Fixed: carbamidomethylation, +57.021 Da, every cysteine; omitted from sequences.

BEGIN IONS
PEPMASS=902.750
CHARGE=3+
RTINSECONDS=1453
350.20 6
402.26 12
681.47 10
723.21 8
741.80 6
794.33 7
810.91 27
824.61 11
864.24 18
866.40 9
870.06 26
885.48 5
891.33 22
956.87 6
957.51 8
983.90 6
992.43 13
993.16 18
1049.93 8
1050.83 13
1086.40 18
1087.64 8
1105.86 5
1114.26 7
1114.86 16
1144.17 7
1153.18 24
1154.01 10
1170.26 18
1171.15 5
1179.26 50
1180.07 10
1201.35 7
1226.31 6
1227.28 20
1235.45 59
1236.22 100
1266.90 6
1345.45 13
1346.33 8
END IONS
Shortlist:
* VHLEEDAGKNMHGSDGYSYVDLNR [99%]
Mods: none | Molecular formula: C114H172N34O41S | Calculated mass: 2705.2140 Da | Intensity explained: 51% | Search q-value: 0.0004 | Protein: Aspartyl/glutamyl-tRNA(Asn/Gln) amidotransferase subunit B (gatB, A0A2T5IMB8) | Location: 121-144 | Species: Trichococcus patagoniensis | Precursor neutral mass: 2705.228 Da | Order taken from the database: V1-H2, G8-K9, N10-M11, G13-S14, G16-Y17, S18-D21, L22-R24
Ions assigned: 350.20 b3, 402.26 y3, 681.47 b12^2+, 723.21 b6, 741.80 y13^2+, 794.33 b7, 810.91 b15^2+, 864.24 y15^2+, 866.40 y7, 956.87 y17^2+, 992.43 y18^2+, 1049.93 y19^2+, 1086.40 y9, 1114.86 y20^2+, 1153.18 b21^2+, 1179.26 y21^2+, 1201.35 y10, 1235.45 y22^2+, 1345.45 y12, 1346.33 y12 isotope

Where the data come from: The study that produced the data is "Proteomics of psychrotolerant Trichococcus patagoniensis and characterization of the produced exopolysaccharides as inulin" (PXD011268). The sample under study is from Trichococcus patagoniensis. Recorded for this sample: strain: DSM 18806T; material: cells; treatment: growth at 30 °C; extract: French press lysate, in-gel tryptic digest; fraction: gel slice b. Peptides were produced with trypsin as the protease. Run on LTQ Orbitrap, fragmented with CID. Fragment masses are of low resolution, good to about 0.5 m/z.